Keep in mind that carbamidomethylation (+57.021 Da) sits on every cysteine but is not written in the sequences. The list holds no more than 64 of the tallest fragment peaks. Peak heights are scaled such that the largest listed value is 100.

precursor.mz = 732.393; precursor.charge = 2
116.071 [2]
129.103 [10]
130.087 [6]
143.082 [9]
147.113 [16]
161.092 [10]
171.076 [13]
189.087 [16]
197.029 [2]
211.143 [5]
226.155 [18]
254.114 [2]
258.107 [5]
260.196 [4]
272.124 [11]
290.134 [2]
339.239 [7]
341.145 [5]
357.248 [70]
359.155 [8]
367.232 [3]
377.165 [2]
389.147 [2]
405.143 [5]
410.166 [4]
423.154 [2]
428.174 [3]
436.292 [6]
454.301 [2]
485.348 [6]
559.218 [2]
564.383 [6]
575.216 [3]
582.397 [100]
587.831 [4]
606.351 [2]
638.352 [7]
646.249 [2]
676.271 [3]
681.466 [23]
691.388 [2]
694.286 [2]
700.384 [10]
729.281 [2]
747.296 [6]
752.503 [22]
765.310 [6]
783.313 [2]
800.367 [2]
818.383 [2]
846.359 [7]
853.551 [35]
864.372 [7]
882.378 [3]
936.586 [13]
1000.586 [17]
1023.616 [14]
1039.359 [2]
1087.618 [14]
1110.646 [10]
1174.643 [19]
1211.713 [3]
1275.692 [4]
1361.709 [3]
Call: TSTSSM(+15.99)TAVPKPLK (99%)
Calculated monoisotopic mass: 1462.7701 Da
Explained intensity: 84%
Cleavages seen: 12 of 13
Protein match: 26S proteasome regulatory subunit RPN1 (SMACR_04798, A0A8S9A7L0)
Protein positions: 87-100
Organism: Sordaria macrospora
Residues the ladder does not order: T1-S2
Annotation:
y1-H2O: 129.103
y1-NH3: 130.087
y1: 147.113
a2: 161.092
b2-H2O: 171.076
b2: 189.087
internal-PL: 211.143
internal-PK: 226.155
y2: 260.196
b3-H2O: 272.124
b3: 290.134
y3-H2O: 339.239
y3: 357.248
b4-H2O: 359.155
b4: 377.165
internal-TSSM(+15.99): 423.154
internal-PKPL: 436.292
y4: 485.348
y5: 582.397
y11++: 587.831
y12-CH4SO++: 606.351
y12++: 638.352
y6: 681.466
y7: 752.503
b8-H2O: 765.310
b8: 783.313
b9-CH4SO: 818.383
y8: 853.551
b9-H2O: 864.372
b9: 882.378
y9-CH4SO: 936.586
y9: 1000.586
y10-CH4SO: 1023.616
y10: 1087.618
y11-CH4SO: 1110.646
y11: 1174.643
y12: 1275.692

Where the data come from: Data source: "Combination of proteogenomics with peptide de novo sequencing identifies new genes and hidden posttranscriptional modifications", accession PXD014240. Source organism: Sordaria macrospora. The sample: strain: R19027 (wild type); genotype: wild type; genome: PRJNA391581; material: mycelium; time: 7 days; medium: BMM liquid medium; method: trypsin digestion, pH 8. The enzyme used for digestion was trypsin.